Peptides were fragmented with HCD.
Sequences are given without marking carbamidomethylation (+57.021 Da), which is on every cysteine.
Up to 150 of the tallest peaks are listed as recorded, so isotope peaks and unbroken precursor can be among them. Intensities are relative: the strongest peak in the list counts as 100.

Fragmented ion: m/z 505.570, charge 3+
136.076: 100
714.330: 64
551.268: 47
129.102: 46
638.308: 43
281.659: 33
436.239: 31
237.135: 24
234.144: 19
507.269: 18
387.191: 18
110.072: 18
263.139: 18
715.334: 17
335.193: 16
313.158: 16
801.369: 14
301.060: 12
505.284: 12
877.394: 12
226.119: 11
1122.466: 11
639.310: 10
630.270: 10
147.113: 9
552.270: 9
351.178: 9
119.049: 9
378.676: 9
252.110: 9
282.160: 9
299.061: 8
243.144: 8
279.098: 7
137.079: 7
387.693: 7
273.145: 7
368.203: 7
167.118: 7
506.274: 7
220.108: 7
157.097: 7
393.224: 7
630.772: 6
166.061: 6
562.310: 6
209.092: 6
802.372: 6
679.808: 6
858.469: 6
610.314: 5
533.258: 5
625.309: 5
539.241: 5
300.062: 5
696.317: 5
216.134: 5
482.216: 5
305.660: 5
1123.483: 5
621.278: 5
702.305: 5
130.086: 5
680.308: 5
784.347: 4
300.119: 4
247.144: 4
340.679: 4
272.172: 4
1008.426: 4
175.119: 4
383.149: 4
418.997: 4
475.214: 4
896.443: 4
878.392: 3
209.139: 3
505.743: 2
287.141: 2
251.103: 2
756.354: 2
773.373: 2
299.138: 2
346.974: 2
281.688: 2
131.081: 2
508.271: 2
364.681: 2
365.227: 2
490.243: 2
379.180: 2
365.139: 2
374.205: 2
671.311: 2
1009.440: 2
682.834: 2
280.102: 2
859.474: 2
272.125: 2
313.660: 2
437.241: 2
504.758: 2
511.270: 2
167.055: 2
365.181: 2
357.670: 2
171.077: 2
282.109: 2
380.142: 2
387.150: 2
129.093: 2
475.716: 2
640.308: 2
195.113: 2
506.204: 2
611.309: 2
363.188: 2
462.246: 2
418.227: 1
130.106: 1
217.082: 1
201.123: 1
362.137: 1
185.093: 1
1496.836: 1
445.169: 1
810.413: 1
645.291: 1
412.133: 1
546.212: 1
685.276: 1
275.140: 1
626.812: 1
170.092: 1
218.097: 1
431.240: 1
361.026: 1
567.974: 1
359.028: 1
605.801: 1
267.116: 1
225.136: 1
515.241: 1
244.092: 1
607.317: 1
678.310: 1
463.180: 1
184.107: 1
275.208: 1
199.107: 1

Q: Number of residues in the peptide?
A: It contains 13 residues.

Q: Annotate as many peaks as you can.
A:
| m/z | ion |
|---|---|
| 147.113 | y1 |
| 234.144 | y2 |
| 335.193 | y3 |
| 436.239 | y4 |
| 551.268 | y5 |
| 714.330 | y6 |
| 357.670 | y6^2 |
| 877.394 | y7 |
| 1008.426 | y8 |
| 1122.466 | y9 |
| 630.270 | y10^2 |
| 679.808 | y11^2 |
| 157.097 | b2 |
| 393.224 | b4 |
| 507.269 | b5 |
| 638.308 | b6 |
| 801.369 | b7 |
| 130.086 | y1-NH3 |
| 216.134 | y2-H2O |
| 418.227 | y4-H2O |
| 533.258 | y5-H2O |
| 696.317 | y6-H2O |
| 490.243 | b5-NH3 |
| 621.278 | b6-NH3 |
| 784.347 | b7-NH3 |
| 129.102 | a2 |
| 365.227 | a4 |
| 610.314 | a6 |
| 773.373 | a7 |
| 209.139 | internal VH-CO |
| 217.082 | internal N[Deamidated]T |
| 237.135 | internal VH |
| 251.103 | internal YN[Deamidated]-CO |
| 252.110 | internal HN |
| 279.098 | internal YN[Deamidated] |
| 351.178 | internal VHN |
| 362.137 | internal YN[Deamidated]T-H2O |
| 380.142 | internal YN[Deamidated]T |
| 383.149 | internal HNM |
| 482.216 | internal VHNM |
| 546.212 | internal HNMY |
| 110.072 | Imm-H |
| 136.076 | Imm-Y |
| 130.106 | a2 M+1 |
| 137.079 | Imm-Y M+1 |
| 280.102 | internal YN[Deamidated] M+1 |
| 437.241 | y4 M+1 |
| 508.271 | b5 M+1 |
| 552.270 | y5 M+1 |
| 630.772 | y10^2 M+1 |
| 639.310 | b6 M+1 |
| 640.308 | b6 M+2 |
| 680.308 | y11^2 M+1 |
| 715.334 | y6 M+1 |
| 802.372 | b7 M+1 |
| 878.392 | y7 M+1 |

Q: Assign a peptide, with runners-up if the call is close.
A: GVVHNMYYN[Deamidated]TTSK
Conf.: 99%

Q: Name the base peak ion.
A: Ion: Imm-Y. m/z: 136.076. Corresponds to the immonium ion of tyrosine.